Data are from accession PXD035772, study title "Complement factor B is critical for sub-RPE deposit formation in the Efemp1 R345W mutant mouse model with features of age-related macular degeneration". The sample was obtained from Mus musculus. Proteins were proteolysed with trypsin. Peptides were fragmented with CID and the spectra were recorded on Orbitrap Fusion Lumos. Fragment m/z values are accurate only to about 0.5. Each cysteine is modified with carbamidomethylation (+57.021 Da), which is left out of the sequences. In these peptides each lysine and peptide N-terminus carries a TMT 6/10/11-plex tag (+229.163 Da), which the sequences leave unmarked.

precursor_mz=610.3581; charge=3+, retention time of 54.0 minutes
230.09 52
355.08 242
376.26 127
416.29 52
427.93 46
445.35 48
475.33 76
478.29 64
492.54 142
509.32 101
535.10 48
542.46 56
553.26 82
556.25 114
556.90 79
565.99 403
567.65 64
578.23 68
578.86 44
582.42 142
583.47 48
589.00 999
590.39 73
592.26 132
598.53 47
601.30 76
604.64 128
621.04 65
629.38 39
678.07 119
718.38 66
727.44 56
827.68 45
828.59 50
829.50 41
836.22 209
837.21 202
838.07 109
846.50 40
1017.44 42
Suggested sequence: RQLVQEQENVK, near certain, 99%
Modified residues: only the fixed ones
Elemental formula: C73[13C]8H139N21[15N]2O24
Calculated mass: 1828.0572 Da
Explained intensity: 43%
Bonds covered: 6 of 10
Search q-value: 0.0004
Protein: Desmoplakin (Dsp, E9Q557)
Location: 1678-1688
Taxon: Mus musculus
Neutral mass: 1828.052 Da
Order not shown by the fragments: R1-Q5
Peaks accounted for:
- 376.26: y1
- 427.93: b5 2+
- 475.33: y2
- 492.54: b6 2+
- 556.25: b7 2+
- 589.00: y3
- 604.64: parent-H2O 3+
- 621.04: b8 2+
- 678.07: b9 2+
- 718.38: y4
- 727.44: b10 2+
- 846.50: y5